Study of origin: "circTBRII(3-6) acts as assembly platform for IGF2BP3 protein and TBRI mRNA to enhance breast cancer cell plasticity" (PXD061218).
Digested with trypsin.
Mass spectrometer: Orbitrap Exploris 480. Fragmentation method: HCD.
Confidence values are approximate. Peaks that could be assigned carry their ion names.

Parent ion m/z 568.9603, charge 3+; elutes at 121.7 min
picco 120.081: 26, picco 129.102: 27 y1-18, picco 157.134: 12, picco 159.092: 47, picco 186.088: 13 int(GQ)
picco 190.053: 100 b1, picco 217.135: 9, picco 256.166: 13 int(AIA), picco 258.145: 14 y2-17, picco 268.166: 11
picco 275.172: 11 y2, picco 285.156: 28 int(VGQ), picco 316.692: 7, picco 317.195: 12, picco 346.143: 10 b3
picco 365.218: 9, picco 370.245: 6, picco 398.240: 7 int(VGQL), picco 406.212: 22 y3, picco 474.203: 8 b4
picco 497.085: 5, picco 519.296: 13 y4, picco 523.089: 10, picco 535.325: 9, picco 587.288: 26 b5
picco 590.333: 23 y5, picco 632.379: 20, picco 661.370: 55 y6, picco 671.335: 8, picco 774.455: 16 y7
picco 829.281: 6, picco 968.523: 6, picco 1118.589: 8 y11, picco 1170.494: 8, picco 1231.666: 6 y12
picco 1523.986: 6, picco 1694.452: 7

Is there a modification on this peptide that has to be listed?
Yes. The peptide carries the following: acetylation on the N-terminus and oxidation on M1.

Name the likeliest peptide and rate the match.
[Acetyl]-M[Oxidation]VGQLSEGAIAAIMQK 99%

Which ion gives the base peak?
That's b1 at m/z 190.053, in other words the first residue (M), charge 1+.

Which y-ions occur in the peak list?
y2, y3, y4, y5, y6, y7, y11 and y12.

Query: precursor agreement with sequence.
Expected m/z 568.9602; deviation +0.3 ppm.